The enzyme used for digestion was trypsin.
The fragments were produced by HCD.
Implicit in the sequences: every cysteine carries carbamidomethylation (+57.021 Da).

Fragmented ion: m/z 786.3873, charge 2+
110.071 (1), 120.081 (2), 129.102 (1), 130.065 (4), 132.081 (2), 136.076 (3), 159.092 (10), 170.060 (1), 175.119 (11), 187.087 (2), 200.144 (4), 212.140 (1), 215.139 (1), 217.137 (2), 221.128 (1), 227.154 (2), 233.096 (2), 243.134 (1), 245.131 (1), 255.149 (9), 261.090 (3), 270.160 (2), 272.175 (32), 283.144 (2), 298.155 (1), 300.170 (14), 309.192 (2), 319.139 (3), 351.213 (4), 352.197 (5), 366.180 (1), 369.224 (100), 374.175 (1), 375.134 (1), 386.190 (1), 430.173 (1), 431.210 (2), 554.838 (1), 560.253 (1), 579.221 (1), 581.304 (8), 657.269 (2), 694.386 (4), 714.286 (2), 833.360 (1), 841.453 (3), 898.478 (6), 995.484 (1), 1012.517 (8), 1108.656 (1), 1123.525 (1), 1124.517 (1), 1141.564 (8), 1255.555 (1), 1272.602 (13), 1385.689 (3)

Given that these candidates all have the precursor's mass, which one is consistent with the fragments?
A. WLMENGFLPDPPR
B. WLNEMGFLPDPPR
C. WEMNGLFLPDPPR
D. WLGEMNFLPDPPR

A (WLMENGFLPDPPR). For the b and y ions, the match counts are 13 for A, 10 for B, 7 for C and 9 for D.

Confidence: 0.99
Annotation: 120.08: imm(F); 159.09: imm(W); 175.12: y1; 217.14: int LM-CO; 233.10: int ME-CO; 245.13: int LM; 261.09: int ME; 300.17: b2; 319.14: int NGF; 351.21: y3-H2O; 352.20: y3-NH3; 369.22: y3; 374.18: int LME; 375.13: int MEN; 431.21: b3; 560.25: b4; 581.30: y5; 657.27: b5-NH3; 694.39: y6; 714.29: b6-NH3; 841.45: y7; 898.48: y8; 995.48: y9-NH3; 1012.52: y9; 1141.56: y10; 1272.60: y11; 1385.69: y12